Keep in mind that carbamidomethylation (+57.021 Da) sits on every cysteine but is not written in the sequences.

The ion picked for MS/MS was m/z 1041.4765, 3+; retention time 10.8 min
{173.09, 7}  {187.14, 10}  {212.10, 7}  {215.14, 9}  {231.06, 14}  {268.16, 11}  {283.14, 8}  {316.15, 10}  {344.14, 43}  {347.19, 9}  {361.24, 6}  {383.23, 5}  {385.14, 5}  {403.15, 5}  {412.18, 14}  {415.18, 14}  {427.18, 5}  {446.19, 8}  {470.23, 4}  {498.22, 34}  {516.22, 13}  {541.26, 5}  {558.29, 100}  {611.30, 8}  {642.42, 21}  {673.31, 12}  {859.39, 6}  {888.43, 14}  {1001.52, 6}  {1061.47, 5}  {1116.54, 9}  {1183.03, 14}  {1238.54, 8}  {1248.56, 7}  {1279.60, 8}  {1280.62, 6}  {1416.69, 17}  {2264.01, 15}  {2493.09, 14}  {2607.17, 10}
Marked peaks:
y3 +AEK	347.19
y5 +PN	558.29
y6 +D	673.31
y8 +SK	888.43
y9 +I	1001.52
y10 +D	1116.54
y11 +Y	1279.60
y12 +H	1416.69
y20	2264.01
y21^2 +T	1183.03
y23 +IE	2607.17
b2 +DD	231.06
b3 +I	344.14
b4 +A	415.18
b5 +T	516.22
b8 +IET	859.39
y5-NH3	541.26
y22-H2O^2	1238.54
b5-H2O	498.22
b6-H2O	611.30
a3	316.15
internal-AT	173.09
internal-TI-CO	187.14
internal-PN	212.10
internal-TI	215.14
internal-PNA	283.14
internal-PNAE	412.18
internal-TSEQ	446.19
Possible sequences:
  DDIATIETSEQTAEAMHYDISKDPNAEK (0.99)
Mods: none
Elemental formula: C130H204N34O53S
Precursor error: +1.4 ppm
Matched intensity: 82%
Bonds covered: 14 of 27
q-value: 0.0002
Stretches of unproven order: I6-E7, S9-M16, S21-K22, P24-N25, A26-K28

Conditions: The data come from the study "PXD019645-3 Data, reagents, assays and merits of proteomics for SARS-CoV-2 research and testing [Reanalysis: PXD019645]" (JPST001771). Recorded for this sample: material: cells. Proteins were digested with trypsin. For these measurements the instrument was Orbitrap Fusion Lumos.